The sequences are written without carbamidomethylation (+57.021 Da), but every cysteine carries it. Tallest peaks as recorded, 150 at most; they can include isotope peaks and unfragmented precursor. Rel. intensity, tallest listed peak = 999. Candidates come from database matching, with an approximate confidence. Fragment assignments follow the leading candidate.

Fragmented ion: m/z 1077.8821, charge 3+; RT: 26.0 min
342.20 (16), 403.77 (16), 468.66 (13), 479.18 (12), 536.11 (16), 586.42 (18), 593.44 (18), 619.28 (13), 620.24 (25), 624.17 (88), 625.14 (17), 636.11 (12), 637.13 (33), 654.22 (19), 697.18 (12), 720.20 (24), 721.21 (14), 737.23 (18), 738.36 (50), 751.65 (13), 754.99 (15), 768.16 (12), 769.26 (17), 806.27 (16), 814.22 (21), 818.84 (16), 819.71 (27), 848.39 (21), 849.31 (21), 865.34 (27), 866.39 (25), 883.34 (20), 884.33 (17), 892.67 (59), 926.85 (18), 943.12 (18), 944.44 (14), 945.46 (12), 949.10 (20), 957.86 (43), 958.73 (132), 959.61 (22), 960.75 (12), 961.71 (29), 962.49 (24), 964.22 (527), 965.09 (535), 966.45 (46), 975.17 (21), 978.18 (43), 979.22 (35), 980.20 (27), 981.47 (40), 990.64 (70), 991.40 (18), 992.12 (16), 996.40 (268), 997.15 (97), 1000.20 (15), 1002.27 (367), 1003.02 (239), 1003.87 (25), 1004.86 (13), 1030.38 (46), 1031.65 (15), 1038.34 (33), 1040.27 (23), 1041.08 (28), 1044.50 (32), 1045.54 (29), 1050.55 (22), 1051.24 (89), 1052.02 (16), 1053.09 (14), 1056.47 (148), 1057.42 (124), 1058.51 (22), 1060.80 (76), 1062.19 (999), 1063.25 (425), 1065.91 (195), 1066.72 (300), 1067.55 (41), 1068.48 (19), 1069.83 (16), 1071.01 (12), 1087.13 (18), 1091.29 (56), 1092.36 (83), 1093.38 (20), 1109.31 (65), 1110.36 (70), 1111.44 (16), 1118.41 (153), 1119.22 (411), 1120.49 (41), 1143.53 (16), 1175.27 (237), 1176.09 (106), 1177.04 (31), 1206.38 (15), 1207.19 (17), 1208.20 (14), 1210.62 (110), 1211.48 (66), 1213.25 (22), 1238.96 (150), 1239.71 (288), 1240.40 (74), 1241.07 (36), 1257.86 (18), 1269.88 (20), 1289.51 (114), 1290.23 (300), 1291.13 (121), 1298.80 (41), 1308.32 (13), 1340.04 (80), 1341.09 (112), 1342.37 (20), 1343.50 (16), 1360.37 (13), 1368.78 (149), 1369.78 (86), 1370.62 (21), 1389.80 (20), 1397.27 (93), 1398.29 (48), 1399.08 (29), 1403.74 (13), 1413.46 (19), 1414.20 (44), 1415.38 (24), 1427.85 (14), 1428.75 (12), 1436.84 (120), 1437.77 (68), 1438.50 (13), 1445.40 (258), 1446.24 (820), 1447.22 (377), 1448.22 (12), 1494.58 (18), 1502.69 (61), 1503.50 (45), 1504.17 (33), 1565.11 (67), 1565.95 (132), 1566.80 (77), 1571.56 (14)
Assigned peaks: y11++ 624.17, b8-NH3+ 738.36, b10-H2O+ 865.34, y15++ 892.67, y27+++ 964.22, b11+ 996.40, y28+++ 1002.27, y18++ 1062.19, y19++ 1118.41, y20++ 1175.27, y21++ 1210.62, y22++ 1238.96, y23++ 1289.51, y24++ 1340.04, y25++ or b26++ 1368.78, y26++ or b27++ 1397.27, y27-H2O++ 1436.84, y28++ 1502.69
Peptide call: LNNPGGTTGALIPLEFGWM[+15.9949]PTIEGRPGTYR (90%)
Molecular formula: C145H223N39O43S | Theoretical neutral mass: 3230.6183 Da | Precursor mass error: +1.9 ppm | Cleavages seen: 11 of 29 | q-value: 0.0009

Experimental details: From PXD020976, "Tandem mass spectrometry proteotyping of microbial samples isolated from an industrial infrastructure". Proteolytic enzyme: trypsin. Which instrument? LTQ Orbitrap. Fragment m/z values are accurate only to about 0.5.